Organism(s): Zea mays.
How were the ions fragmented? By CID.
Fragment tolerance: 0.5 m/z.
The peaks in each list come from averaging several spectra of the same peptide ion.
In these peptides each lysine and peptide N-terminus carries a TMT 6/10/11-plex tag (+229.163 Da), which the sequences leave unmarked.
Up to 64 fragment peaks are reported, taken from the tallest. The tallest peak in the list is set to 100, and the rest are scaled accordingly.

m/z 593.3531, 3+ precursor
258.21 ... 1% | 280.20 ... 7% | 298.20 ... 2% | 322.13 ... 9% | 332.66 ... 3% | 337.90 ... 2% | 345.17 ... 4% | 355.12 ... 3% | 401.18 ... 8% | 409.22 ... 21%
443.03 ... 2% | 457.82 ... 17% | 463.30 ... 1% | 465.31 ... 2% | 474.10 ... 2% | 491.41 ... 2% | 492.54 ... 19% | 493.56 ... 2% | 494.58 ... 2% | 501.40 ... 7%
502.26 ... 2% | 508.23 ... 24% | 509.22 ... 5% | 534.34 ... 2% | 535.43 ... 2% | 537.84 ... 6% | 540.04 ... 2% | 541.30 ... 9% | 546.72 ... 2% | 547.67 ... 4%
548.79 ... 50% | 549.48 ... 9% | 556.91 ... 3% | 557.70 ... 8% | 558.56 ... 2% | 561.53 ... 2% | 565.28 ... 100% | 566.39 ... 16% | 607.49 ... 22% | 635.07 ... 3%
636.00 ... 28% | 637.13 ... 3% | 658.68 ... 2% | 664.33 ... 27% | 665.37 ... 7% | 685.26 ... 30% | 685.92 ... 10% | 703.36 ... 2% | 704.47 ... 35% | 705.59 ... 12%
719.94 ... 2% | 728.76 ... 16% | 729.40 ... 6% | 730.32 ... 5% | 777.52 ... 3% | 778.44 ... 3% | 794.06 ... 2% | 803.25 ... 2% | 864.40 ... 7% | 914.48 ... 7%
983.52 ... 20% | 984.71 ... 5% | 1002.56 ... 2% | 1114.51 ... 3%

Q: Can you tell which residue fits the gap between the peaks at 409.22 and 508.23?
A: gap=99.01; residue=valine (V); residue mass=99.07

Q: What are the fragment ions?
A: 322.13 -> y2; 332.66 -> y6++; 409.22 -> y3; 457.82 -> b6++; 492.54 -> b7-H2O++; 501.40 -> b7++; 508.23 -> y4; 509.22 -> y4 isotope; 537.84 -> y10++; 541.30 -> b3; 548.79 -> b8-H2O++; 557.70 -> b8++; 565.28 -> y5; 566.39 -> y5 isotope; 607.49 -> b9++; 636.00 -> b10++; 664.33 -> y6; 665.37 -> y6 isotope; 685.26 -> b11++; 704.47 -> b4; 705.59 -> b4 isotope; 728.76 -> b12++; 777.52 -> y7; 864.40 -> y8; 914.48 -> b6; 983.52 -> b7-H2O; 984.71 -> b7-H2O isotope

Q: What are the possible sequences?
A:
#1 LVVYPLSLVGVSM[Oxidation]R	99%

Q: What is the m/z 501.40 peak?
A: For m/z 501.40, the assignment is b7++: the first 7 residues (LVVYPLS), charge 2+.